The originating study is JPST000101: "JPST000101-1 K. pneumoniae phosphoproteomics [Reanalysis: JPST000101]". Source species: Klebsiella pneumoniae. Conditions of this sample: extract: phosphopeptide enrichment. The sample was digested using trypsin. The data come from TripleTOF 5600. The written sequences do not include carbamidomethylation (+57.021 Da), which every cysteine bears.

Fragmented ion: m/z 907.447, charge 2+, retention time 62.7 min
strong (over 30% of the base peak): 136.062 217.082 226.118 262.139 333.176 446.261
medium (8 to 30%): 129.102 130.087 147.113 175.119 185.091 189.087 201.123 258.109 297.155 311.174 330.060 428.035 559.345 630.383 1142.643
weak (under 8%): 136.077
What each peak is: 147.113: y1 +K; 262.139: y2 +D; 333.176: y3 +A; 446.261: y4 +I; 559.345: y5 +L; 630.383: y6 +A; 1142.643: y11; 217.082: b2 +SE; 129.102: y1-H2O; 130.087: y1-NH3; 189.087: a2; 226.118: int PQ; 258.109: int QE; 297.155: int PQA
Peptide call: SEDDPQAQELAALIADK - confident, 99%
Modifications: none
Chemical formula: C76H124N20O31
Calculated monoisotopic mass: 1812.8741 Da
Explained intensity: 68%
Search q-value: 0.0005
Residues the ladder does not order: S1-E2, D3-Q6, A7-A11